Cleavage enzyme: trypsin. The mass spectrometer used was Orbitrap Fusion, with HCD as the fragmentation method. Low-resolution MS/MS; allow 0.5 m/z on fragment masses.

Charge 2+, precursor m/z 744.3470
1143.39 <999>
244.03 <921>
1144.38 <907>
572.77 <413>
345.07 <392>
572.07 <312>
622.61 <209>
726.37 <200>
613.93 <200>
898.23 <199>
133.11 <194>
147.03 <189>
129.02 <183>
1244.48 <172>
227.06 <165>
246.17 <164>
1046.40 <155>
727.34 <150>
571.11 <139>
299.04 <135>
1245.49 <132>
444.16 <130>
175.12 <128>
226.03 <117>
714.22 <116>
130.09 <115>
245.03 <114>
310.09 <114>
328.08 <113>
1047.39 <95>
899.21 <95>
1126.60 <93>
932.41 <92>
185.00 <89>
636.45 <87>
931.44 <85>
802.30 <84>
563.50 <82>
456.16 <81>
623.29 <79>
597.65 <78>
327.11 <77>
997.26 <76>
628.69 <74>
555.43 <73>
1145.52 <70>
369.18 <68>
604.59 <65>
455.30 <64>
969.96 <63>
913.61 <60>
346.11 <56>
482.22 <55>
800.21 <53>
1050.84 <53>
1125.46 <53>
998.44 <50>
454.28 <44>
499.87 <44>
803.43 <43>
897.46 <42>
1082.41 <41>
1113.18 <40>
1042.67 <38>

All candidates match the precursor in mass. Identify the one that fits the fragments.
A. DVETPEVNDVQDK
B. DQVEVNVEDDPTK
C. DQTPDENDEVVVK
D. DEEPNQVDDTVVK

Candidate C. b and y ions matched: 4 for A, 10 for B, 13 for C and 7 for D.

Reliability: very high, 99%
Fragment ions: 147.03 y1 | 246.17 y2 | 444.16 y4 | 802.30 y7 | 931.44 y8 | 1046.40 y9 | 572.77 y10^2+ | 1244.48 y11 | 244.03 b2 | 800.21 b7 | 129.02 y1-H2O | 613.93 y11-H2O^2+ | 226.03 b2-H2O | 227.06 b2-NH3 | 328.08 b3-NH3 | 898.23 b8-NH3 | 345.07 b3 or y3 | 1143.39 y10 or b10 | 803.43 y7 iso1 | 899.21 b8-NH3 iso1 | 1047.39 y9 iso1 | 1245.49 y11 iso1